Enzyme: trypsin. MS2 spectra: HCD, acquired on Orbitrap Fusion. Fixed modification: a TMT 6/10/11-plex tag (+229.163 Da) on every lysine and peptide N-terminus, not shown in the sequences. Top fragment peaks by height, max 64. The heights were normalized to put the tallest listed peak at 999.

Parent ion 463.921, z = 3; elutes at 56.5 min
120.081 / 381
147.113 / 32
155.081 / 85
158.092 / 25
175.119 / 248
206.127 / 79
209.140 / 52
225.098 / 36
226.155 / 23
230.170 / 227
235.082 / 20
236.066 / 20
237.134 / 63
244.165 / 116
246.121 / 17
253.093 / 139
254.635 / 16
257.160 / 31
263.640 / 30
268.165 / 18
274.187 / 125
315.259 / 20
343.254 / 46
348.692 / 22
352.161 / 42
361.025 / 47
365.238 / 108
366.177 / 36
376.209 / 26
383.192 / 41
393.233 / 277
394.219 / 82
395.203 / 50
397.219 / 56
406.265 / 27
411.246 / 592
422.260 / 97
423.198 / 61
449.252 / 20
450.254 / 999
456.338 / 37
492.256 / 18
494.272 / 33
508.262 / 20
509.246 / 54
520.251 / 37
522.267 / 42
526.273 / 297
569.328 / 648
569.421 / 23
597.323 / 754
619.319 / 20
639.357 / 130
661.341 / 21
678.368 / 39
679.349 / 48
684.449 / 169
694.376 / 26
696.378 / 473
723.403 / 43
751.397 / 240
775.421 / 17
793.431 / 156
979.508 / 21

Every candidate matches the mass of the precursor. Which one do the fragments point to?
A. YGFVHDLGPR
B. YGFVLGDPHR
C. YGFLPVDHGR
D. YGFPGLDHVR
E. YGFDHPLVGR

D, sequence YGFPGLDHVR.

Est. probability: 99%
Assigned peaks:
- 450.25: b2
- 597.32: b3
- 569.33: a3
- 411.25: y3
- 696.38: y6
- 120.08: immonium F
- 526.27: y4
- 393.23: b1
- 175.12: y1
- 751.40: b5
- 230.17: tag ion
- 793.43: y7
- 253.09: internal DH
- 639.36: y5
- 274.19: y2
- 365.24: a1
- 422.26: a2
- 155.08: internal PG
- 394.22: y3-NH3
- 206.13: y3^2
- 237.13: internal HV
- 423.20: internal GLDH
- 397.22: y7^2
- 509.25: y4-NH3
- 209.14: internal HV-CO
- 679.35: y6-NH3
- 723.40: a5
- 352.16: internal DHV
- 383.19: internal PGLD
- 678.37: y6-H2O
- 520.25: internal PGLDH
- 366.18: internal LDH
- 225.10: internal DH-CO
- 257.16: y2-NH3
- 263.64: y4^2
- 694.38: b4
- 158.09: y1-NH3
- 348.69: y6^2
- 979.51: b7
- 508.26: y4-H2O
- 619.32: internal PGLDHV
- 268.17: internal PGL
- 775.42: y7-H2O
- 254.64: y4-H2O^2